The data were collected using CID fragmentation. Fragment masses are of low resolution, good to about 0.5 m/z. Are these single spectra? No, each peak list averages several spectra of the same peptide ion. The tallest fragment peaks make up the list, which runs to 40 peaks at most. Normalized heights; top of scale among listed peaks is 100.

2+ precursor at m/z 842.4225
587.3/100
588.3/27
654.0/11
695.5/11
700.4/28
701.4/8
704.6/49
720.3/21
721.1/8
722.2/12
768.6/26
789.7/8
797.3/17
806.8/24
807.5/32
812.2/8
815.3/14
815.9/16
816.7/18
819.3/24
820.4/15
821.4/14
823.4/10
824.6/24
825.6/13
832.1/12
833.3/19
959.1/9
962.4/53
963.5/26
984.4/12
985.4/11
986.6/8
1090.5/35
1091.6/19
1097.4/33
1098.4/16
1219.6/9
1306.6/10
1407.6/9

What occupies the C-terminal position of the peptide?
R = arginine.

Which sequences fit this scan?
YLTSEKDFLPWER 0.99

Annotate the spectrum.
587.3 is y4, 588.3 is y4 iso1, 654.0 is y10 2+, 700.4 is y5, 701.4 is y5 iso1, 704.6 is y11 2+, 722.2 is b6, 819.3 is b7-H2O, 820.4 is b7-H2O iso1, 833.3 is precursor-H2O 2+, 962.4 is y7, 963.5 is y7 iso1, 984.4 is b8, 1090.5 is y8, 1091.6 is y8 iso1, 1097.4 is b9, 1098.4 is b9 iso1, 1219.6 is y9, 1306.6 is y10, 1407.6 is y11